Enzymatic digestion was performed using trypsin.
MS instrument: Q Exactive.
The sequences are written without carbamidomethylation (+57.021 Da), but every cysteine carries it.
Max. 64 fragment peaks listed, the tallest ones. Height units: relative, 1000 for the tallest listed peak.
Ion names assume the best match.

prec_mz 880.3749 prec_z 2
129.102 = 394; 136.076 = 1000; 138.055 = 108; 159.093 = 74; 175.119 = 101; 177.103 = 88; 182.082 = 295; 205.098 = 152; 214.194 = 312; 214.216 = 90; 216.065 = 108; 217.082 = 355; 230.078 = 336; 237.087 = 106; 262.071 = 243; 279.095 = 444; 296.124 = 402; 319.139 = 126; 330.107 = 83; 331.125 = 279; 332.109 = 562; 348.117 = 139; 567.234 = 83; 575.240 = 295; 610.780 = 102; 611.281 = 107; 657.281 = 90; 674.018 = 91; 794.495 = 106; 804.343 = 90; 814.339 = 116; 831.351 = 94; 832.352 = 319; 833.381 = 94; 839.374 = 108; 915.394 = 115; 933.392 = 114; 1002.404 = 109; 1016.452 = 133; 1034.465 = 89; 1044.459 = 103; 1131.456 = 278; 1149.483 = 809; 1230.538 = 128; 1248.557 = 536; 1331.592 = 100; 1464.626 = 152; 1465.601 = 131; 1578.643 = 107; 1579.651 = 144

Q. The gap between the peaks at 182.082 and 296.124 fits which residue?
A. Measured gap 114.042 versus residue mass 114.043: a match to asparagine (N).

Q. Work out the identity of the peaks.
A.
136.076	Y immonium
177.103	a2
182.082	y1
205.098	b2
217.082	int. TD
230.078	int. DN
279.095	y2-NH3
296.124	y2
319.139	b3
331.125	int. TDN
575.240	b11^2+
814.339	b8-H2O
832.352	b8
915.394	b9-H2O
933.392	b9
1016.452	b10-H2O
1034.465	b10
1131.456	b11-H2O
1149.483	b11
1230.538	b12-H2O
1248.557	b12
1331.592	b13-H2O
1464.626	b14
1578.643	b15
1579.651	b15 isotope

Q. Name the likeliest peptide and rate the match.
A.
- FGNSSTTHTTDVTDNY	99%

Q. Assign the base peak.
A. m/z 136.076 is assigned as Y immonium, that is, the immonium ion of tyrosine.